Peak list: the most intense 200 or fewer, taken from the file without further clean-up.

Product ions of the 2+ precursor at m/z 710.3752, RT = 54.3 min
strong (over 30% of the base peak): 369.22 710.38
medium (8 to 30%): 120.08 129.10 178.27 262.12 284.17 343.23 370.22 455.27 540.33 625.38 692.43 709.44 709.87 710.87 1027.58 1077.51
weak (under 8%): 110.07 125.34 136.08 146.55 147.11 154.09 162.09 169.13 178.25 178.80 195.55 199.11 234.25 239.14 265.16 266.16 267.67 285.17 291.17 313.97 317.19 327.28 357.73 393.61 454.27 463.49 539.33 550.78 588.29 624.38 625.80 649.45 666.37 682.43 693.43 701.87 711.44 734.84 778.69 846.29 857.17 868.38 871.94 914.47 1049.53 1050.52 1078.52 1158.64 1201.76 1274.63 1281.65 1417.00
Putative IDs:
1) FNMSSSRGPLPVK	0.90
Monoisotopic mass: 1418.7340 Da
Intensity explained: 31%
Precursor neutral mass: 1418.736 Da
Order taken from the database: F1-N2, S4-L10, P11-V12
Assigned peaks: 710.38 p^2, 1077.51 b(10), 262.12 b(2), 1027.58 y(10), 129.10 y(1)-H2O, 343.23 y(3), 120.08 imm. F, 147.11 y(1), 1158.64 y(11), 701.87 p-NH3^2

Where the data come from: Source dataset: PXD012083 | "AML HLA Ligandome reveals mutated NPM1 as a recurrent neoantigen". Organism: Homo sapiens. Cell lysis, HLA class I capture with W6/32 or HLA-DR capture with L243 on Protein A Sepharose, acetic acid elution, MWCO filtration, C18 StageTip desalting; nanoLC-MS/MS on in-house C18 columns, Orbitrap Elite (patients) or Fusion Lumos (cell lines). Protease treatment was omitted before the peptides were measured. Which fragmentation method? HCD.